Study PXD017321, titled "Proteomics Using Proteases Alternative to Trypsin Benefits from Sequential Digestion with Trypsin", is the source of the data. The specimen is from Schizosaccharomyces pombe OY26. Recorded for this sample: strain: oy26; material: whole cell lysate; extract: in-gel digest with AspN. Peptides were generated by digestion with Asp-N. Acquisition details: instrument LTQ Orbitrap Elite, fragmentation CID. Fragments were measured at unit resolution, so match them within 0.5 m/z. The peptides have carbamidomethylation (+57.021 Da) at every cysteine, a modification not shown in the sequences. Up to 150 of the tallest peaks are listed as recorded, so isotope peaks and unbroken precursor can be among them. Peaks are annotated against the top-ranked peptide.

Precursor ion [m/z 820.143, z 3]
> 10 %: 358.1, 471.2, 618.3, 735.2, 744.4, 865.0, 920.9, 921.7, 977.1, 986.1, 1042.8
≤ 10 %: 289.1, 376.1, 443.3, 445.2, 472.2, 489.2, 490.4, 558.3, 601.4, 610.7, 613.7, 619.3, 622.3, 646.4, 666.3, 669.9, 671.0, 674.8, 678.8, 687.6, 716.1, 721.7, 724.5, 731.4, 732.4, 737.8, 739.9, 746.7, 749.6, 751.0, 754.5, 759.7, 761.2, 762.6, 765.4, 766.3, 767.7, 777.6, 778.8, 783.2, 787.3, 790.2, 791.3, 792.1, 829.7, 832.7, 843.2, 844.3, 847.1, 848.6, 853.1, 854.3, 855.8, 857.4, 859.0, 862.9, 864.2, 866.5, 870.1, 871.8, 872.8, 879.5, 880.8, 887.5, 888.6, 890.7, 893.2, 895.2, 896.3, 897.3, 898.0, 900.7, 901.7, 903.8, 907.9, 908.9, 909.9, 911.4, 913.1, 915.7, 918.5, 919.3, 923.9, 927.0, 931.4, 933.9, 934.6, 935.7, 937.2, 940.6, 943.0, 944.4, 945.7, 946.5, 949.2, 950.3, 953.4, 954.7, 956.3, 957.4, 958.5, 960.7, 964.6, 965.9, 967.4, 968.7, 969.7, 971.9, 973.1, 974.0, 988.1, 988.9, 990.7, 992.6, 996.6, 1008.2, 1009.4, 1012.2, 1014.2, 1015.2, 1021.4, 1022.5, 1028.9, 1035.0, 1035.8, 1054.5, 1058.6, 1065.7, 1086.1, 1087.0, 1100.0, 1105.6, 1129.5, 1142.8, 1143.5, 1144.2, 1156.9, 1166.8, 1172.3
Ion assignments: y16(2+) (865.0); y17(2+) (920.9); y18(2+) (986.1); b2 (289.1); b3 (376.1); b4 (489.2); b5 (618.3); b3-18 (358.1); b16-18(2+) (857.4); b4-18 or b8(2+) (471.2); b4+i (490.4); b5+i (619.3)
Leading candidate: (ac)-MDSIELIPGLPGPGRRLLQLLK
Confidence: confident
Chemical formula: C111H192N30O30S
Theoretical neutral mass: 2457.4141 Da
Matched intensity: 30%
Bonds covered: 5 of 21
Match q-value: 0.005
Taxon: Schizosaccharomyces pombe
Precursor neutral mass: 2457.407 Da